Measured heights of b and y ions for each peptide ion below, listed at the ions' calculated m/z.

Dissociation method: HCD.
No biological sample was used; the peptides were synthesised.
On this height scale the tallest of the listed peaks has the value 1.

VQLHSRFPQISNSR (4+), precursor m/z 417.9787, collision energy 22
mz 175.119 intens 0.01 y1, mz 228.134 intens 0.06 b2, mz 232.117 intens 0.05 y4++, mz 239.642 intens 0.02 b4++, mz 262.151 intens 0.06 y2
mz 288.659 intens 0.03 y5++, mz 365.202 intens 0.33 b9+++, mz 376.194 intens 0.30 y3, mz 402.896 intens 0.02 b10+++, mz 431.907 intens 0.06 b11+++
mz 434.743 intens 0.03 b7++, mz 443.565 intens 0.06 y11+++, mz 463.226 intens 0.65 y4, mz 469.921 intens 0.01 b12+++, mz 481.260 intens 0.22 y12+++
mz 483.269 intens 0.03 b8++, mz 523.946 intens 0.25 y13+++, mz 547.299 intens 1.00 b9++, mz 552.799 intens 0.01 y9++, mz 576.310 intens 0.16 y5
mz 596.315 intens 0.10 y10++, mz 603.841 intens 0.15 b10++, mz 647.357 intens 0.02 b11++, mz 664.845 intens 0.04 y11++

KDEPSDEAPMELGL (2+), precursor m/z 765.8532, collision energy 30
mz 132.102 intens 0.16 y1, mz 189.123 intens 0.39 y2, mz 244.129 intens 0.03 b2, mz 302.207 intens 0.25 y3, mz 373.172 intens 0.15 b3
mz 401.167 intens 0.03 b7++, mz 431.250 intens 0.05 y4, mz 436.685 intens 0.07 b8++, mz 485.212 intens 0.34 b9++, mz 550.732 intens 0.07 b10++
mz 557.257 intens 0.05 b5, mz 615.253 intens 0.27 b11++, mz 659.343 intens 0.32 y6, mz 671.795 intens 0.09 b12++, mz 672.284 intens 0.17 b6
mz 700.306 intens 0.03 b13++, mz 801.326 intens 0.17 b7, mz 872.363 intens 1.00 b8, mz 969.416 intens 0.03 b9, mz 1100.456 intens 0.36 b10
mz 1158.535 intens 0.02 y11, mz 1229.499 intens 0.73 b11, mz 1342.583 intens 0.07 b12, mz 1399.605 intens 0.04 b13

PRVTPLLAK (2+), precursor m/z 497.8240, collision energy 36
mz 147.113 intens 0.48 y1, mz 218.150 intens 0.45 y2, mz 254.161 intens 0.25 b2, mz 276.169 intens 0.21 b5++, mz 331.234 intens 0.08 y3
mz 332.711 intens 0.08 b6++, mz 454.277 intens 0.16 b4, mz 541.371 intens 0.02 y5, mz 664.414 intens 1.00 b6, mz 777.498 intens 0.48 b7
mz 848.535 intens 0.16 b8